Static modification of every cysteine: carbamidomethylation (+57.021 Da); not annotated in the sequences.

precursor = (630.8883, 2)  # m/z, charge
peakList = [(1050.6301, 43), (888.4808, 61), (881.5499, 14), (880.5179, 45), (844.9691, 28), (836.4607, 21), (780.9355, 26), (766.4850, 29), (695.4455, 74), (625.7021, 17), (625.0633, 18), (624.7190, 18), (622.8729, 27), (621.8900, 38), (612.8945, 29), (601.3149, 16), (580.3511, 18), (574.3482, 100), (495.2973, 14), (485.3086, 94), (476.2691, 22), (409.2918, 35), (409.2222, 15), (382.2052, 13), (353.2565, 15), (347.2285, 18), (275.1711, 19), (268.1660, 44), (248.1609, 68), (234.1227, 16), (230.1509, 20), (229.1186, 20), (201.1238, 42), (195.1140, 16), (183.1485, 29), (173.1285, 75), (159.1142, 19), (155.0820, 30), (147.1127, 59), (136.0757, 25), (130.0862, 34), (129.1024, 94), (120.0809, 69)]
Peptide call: IPGLNAPIPLGAK, 99%
PTMs: none
Monoisotopic mass: 1259.7602 Da
Precursor error: +1.5 ppm
Explained intensity: 49%
Observed mass: 1259.762 Da
Residues the ladder does not order: P7-I8, P9-L10, G11-A12
Ions assigned:
ion	m/z
y1	147.11
y3	275.17
y5	485.31
y7	695.45
y8	766.49
y9	880.52
y11	1050.63
y12^2	574.35
b3	268.17
b5	495.30
y1-H2O	129.10
y1-NH3	130.09
y2-NH3	201.12
a2	183.15
internal-PG	155.08

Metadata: Proteins were digested with trypsin. Recorded with HCD fragmentation (instrument: Orbitrap Exploris 480).